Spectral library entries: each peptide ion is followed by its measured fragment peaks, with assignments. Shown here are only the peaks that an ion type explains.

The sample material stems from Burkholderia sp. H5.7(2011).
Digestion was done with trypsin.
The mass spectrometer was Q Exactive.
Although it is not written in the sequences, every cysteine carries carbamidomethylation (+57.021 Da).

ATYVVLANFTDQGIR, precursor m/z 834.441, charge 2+
'120.081' '0.231' <imm F>; '136.075' '0.683' <imm Y>; '175.119' '0.193' <y1>; '213.159' '0.047' <internal-VL>; '235.144' '0.085' <internal-YV-28>; '263.138' '0.053' <internal-YV>; '318.144' '0.753' <b3-18>; '336.155' '0.320' <b3>; '345.220' '0.056' <y3>; '362.205' '0.058' <internal-YVV>;
'407.230' '0.245' <a4>; '417.214' '0.081' <b4-18>; '435.224' '0.613' <b4>; '456.257' '0.047' <y4-17>; '473.281' '0.372' <y4>; '534.290' '0.163' <b5>; '689.354' '0.228' <y6>; '836.424' '0.259' <y7>; '950.468' '0.520' <y8>; '1021.507' '1.000' <y9>;
'1134.591' '0.919' <y10>; '1233.658' '0.656' <y11>; '1332.726' '0.080' <y12>
Probability correct: 99%

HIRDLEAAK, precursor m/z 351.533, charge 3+
'84.045' '0.027' <imm E-18>; '84.081' '1.000' <imm K-17>; '86.097' '0.654' <imm L/I>; '101.107' '0.031' <imm K>; '102.055' '0.057' <imm E>; '110.071' '0.744' <imm H>; '129.102' '0.593' <y1-18>; '130.086' '0.526' <y1-17>; '147.112' '0.363' <y1>; '200.138' '0.188' <y2-18>;
'201.124' '0.035' <y2-17>; '218.149' '0.038' <y2>; '223.156' '0.100' <a2>; '251.149' '0.050' <b2>; '261.643' '0.246' <b4^2+>; '289.186' '0.039' <y3>; '318.185' '0.112' <b5^2+>; '382.706' '0.454' <b6^2+>; '401.719' '0.032' <y7^2+>; '418.223' '0.477' <y4>;
'453.743' '0.049' <b8^2+>; '458.263' '0.199' <y8^2+>; '635.360' '0.034' <b5>; '764.404' '0.287' <b6>; '835.443' '0.172' <b7>
Probability correct: 99%

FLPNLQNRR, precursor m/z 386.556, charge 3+
'86.097' '0.182' <imm L/I>; '112.086' '0.024' <imm R-17>; '120.081' '0.494' <imm F>; '175.119' '0.081' <y1>; '184.108' '0.013' <internal-PN-28>; '212.102' '0.055' <internal-PN>; '233.164' '0.306' <a2>; '261.159' '0.036' <b2>; '299.838' '0.064' <y7^3+>; '325.187' '0.014' <internal-LPN>;
'343.707' '0.030' <y5^2+>; '392.215' '0.020' <y6-17^2+>; '400.727' '0.127' <y6^2+>; '428.240' '0.033' <y3-17>; '440.741' '0.116' <y7-17^2+>; '449.253' '1.000' <y7^2+>; '505.797' '0.049' <y8^2+>; '556.297' '0.028' <y4-17>; '669.373' '0.032' <y5-17>; '723.393' '0.026' <internal-PNLQNR>;
'783.419' '0.056' <y6-17>
Probability correct: 99%